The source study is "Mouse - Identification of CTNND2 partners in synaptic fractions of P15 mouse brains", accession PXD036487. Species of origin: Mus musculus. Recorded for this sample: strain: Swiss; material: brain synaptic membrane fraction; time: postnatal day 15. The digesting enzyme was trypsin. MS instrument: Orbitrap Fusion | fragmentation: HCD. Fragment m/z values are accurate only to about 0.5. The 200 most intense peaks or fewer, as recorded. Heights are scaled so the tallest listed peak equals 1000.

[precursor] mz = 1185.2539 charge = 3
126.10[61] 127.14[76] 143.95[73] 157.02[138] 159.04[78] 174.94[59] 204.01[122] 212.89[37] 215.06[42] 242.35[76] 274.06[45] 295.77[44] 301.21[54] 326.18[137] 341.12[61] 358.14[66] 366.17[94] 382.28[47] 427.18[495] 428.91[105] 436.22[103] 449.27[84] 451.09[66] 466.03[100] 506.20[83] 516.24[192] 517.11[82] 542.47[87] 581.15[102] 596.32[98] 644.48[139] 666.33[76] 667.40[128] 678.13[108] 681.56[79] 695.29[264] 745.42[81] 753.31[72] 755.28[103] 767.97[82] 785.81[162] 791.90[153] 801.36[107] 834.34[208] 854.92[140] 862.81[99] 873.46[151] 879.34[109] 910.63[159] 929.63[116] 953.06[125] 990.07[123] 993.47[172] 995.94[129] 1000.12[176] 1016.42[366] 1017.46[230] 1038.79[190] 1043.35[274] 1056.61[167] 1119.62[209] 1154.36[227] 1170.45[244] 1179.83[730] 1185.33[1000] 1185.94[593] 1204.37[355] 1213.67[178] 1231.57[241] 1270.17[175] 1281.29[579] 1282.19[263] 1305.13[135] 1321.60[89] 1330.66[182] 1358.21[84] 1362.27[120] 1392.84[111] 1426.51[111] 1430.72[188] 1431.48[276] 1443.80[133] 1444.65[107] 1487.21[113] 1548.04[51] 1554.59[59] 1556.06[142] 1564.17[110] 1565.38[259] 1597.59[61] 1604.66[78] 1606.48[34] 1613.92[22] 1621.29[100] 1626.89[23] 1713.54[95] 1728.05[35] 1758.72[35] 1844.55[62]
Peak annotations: 516.24 -> y(5); 745.42 -> y(7); 1016.42 -> y(10); 1231.57 -> y(12); 1330.66 -> y(13); 1443.80 -> y(14); 1204.37 -> y(23)++; 1281.29 -> y(25)++; 1430.72 -> y(28)++; 1487.21 -> y(29)++; 1564.17 -> y(31)++; 1621.29 -> y(32)++; 427.18 -> b(4); 581.15 -> b(6); 695.29 -> b(7); 879.34 -> b(9); 993.47 -> b(10); 785.81 -> b(16)++; 834.34 -> b(17)++; 1626.89 -> y(16)-NH3; 506.20 -> b(5)-H2O; 1043.35 -> y(20)++ or y(31)+++; 517.11 -> y(5) isotope; 1017.46 -> y(10) isotope; 1444.65 -> y(14) isotope
Best hit: TPNNPGNPSNPGPPKTPENSLIVTNPSSTQPNSAK, firm
Calculated mass: 3552.7445 Da; Precursor error: -1.3 ppm; Matched intensity: 33%; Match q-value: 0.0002; Protein: Voltage-dependent P/Q-type calcium channel subunit alpha-1A (Cacna1a, P97445); Precursor neutral mass: 3552.740 Da